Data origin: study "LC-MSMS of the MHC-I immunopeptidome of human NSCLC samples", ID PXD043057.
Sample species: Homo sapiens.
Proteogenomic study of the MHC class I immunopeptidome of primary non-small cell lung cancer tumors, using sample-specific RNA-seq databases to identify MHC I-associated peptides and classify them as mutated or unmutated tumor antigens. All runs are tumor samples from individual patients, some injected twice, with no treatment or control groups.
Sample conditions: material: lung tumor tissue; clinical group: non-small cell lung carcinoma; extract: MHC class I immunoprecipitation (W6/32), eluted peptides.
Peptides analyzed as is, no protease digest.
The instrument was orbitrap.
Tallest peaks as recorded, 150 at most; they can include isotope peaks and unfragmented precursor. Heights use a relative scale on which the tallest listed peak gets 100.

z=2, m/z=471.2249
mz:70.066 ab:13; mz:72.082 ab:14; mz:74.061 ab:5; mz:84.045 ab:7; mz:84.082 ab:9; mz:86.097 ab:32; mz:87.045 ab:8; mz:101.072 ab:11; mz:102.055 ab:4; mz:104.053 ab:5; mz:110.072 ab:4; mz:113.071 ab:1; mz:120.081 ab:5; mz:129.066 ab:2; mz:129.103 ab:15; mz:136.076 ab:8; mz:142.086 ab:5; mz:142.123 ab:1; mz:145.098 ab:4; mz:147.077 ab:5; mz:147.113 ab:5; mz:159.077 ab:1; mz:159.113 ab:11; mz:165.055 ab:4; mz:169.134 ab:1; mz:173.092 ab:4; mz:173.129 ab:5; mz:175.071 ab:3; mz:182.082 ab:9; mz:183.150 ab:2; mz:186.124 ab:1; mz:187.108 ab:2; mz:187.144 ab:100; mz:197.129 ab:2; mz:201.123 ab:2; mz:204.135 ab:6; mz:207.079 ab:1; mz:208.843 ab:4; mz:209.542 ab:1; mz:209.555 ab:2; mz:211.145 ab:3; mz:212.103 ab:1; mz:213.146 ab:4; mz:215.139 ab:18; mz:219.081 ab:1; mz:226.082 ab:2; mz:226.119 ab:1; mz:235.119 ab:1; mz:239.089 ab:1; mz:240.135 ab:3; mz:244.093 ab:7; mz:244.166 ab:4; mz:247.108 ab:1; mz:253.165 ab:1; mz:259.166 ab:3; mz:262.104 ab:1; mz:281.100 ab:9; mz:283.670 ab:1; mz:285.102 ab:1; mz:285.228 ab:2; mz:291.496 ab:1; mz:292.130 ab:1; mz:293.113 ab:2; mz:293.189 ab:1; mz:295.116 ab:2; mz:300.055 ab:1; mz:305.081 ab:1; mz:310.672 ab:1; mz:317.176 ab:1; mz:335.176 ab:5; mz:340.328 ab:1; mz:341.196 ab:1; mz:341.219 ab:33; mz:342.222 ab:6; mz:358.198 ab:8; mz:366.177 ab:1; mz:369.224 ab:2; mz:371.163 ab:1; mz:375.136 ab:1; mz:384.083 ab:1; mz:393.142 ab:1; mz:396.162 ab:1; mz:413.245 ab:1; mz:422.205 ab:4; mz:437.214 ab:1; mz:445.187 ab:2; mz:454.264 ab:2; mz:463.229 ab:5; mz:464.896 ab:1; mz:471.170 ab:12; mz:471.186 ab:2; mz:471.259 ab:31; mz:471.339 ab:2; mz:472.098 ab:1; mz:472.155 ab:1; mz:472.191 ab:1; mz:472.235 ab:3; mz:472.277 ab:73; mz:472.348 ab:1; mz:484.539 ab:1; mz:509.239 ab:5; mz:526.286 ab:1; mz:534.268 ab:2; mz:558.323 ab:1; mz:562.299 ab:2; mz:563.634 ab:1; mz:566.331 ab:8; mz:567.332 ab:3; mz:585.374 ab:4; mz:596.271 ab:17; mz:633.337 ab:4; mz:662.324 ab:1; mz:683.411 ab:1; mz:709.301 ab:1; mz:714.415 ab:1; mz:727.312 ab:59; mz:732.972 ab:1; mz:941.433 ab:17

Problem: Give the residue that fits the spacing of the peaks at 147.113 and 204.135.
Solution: Spacing 57.022 -> glycine (G), residue mass 57.021.

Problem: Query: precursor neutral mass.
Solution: That works out to 940.435 Da: (m/z − 1.00728) × 2.

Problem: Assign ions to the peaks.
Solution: 147.113: y1 +K; 204.135: y2 +G; 335.176: y3 +M; 422.205: y4 +S; 509.239: y5 +S; 596.271: y6 +S; 727.312: y7 +M; 215.139: b2 +TI; 129.103: y1-H2O; 186.124: y2-H2O; 187.108: y2-NH3; 709.301: y7-H2O; 197.129: b2-H2O; 74.061: a1; 187.144: a2; 147.077: internal SS-CO; 175.071: internal SS; 219.081: internal MS; 244.093: internal SSS-H2O; 262.104: internal SSS; 393.142: internal MSSS; 84.082: Imm-K-NH3; 86.097: Imm-L/I; 104.053: Imm-M

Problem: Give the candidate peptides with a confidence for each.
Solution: TIMSSSMGK (99%)

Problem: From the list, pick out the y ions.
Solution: y1, y2, y3, y4, y5, y6 and y7.

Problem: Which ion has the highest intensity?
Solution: The identity of the m/z 187.144 peak is a2: the first 2 residues (TI), charge 1+, minus CO.